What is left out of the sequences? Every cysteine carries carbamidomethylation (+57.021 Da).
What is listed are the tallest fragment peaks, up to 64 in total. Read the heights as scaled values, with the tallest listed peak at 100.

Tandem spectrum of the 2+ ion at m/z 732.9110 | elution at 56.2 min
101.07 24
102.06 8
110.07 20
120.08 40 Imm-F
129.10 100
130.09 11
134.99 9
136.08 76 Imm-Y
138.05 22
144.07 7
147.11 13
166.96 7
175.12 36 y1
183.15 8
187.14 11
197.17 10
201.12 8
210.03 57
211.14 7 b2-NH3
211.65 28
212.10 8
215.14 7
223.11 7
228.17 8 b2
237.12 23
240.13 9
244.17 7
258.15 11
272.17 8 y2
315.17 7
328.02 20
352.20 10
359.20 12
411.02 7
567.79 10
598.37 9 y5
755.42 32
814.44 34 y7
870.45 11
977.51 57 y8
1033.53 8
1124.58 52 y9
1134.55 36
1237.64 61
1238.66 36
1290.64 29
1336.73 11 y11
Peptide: KVLFYTDLVNPR
Reliability: very strong
Alternative assignments: none in contention
Chemical formula: C69H109N17O18; Mass error: -4.2 ppm; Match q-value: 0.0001; Organism: Homo sapiens; Order taken from the database: T6-D7, L8-N10

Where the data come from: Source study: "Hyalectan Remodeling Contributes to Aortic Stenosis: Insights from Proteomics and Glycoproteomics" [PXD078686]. The sample originates from Homo sapiens. Recorded for this sample: material: aortic valve leaflet; extract: 4 M guanidine hydrochloride extract (core matrisome), deglycosylated. The peptides come from proteins digested with trypsin. Mass spectrometer Q Exactive HF, fragmentation HCD.